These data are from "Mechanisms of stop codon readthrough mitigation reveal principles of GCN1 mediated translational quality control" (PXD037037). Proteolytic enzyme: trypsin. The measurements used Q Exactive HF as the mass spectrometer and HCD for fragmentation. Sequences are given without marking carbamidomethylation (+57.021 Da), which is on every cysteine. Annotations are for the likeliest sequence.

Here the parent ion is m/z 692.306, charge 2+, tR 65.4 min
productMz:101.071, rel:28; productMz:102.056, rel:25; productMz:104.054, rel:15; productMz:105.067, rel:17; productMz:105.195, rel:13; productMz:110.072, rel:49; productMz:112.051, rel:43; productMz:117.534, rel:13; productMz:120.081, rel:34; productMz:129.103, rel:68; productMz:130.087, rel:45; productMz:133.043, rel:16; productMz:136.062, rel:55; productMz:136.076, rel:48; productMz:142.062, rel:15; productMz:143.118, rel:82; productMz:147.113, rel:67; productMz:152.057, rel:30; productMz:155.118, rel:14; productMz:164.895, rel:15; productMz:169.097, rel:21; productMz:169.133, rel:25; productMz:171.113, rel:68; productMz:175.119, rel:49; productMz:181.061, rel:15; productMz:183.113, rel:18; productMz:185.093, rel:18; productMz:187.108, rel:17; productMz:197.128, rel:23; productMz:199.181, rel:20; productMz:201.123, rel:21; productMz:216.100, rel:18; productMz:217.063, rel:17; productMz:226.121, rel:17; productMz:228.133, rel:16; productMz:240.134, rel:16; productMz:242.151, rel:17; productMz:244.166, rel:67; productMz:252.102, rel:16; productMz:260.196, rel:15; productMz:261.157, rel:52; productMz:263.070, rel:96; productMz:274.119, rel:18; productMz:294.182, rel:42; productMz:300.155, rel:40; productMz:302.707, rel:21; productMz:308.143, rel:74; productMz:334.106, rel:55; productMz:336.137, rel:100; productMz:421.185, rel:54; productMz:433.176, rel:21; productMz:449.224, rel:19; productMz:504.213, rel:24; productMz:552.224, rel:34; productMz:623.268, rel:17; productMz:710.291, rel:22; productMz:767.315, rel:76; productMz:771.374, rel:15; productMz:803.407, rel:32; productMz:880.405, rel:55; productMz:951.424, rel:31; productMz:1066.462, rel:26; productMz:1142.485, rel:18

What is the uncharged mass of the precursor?
Take the m/z, subtract 1.00728, multiply what remains by 2, and you get 1382.597 Da.

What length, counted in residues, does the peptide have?
Peptide length = 13 residues.

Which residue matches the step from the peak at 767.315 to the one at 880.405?
gap=113.090; residue=leucine or isoleucine (L/I); residue mass=113.084

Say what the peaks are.
y1+ +K 147.113 | y2+ +N 261.157 | y3+ +C 421.185 | y4+ +M 552.224 | y5+ +A 623.268 | y6+ +S 710.291 | y7+ +G 767.315 | y8+ +L 880.405 | y9+ +A 951.424 | y10+ +D 1066.462 | b2+ +AV 171.113 | b4+ +M[+15.9949]D 433.176 | b5+ +A 504.213 | y1-H2O+ 129.103 | y1-NH3+ 130.087 | a2+ 143.118 | internal ALG 242.151 | internal DAL 300.155 | internal M[+15.9949]DA 334.106 | imm. M 104.054 | imm. C(cam) 133.043

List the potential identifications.
AVM[+15.9949]DALGSAMCNK
Confidence: 99%
Other contenders: -